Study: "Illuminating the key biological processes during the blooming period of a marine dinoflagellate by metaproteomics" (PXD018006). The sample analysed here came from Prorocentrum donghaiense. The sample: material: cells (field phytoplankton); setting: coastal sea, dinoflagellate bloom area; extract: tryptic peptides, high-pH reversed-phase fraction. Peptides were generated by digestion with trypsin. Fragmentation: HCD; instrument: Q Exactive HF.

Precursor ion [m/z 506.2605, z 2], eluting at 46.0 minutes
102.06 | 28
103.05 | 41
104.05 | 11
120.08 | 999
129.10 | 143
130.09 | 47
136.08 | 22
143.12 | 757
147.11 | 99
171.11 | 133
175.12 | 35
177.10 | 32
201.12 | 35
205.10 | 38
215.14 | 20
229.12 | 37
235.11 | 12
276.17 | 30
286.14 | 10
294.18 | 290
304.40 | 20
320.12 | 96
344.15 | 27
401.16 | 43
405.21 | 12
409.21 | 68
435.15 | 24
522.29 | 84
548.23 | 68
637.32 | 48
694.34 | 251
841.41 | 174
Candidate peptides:
#1 GLFGDLDFK (99%)
Modified residues: none; Molecular formula: C48H70N10O14; Monoisotopic mass: 1010.5073 Da; Precursor mass error: -0.8 ppm; Intensity explained: 92%; Bond coverage: 7 of 8; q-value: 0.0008; From protein: threonine synthase (PCOR1329_LOCUS73761, A0ABN9X9D0); Order taken from the database: G1-L2
Peak identities:
mz,ion
120.08,imm F
143.12,a2
294.18,y2
694.34,y6
841.41,y7
129.10,y1-H2O
171.11,b2
147.11,y1
320.12,int FGD
522.29,y4
409.21,y3
637.32,y5
130.09,y1-NH3
401.16,int GDLD
205.10,int FG
229.12,int DL
201.12,int DL-CO
177.10,int FG-CO
276.17,y2-H2O
344.15,int DLD
286.14,int GDL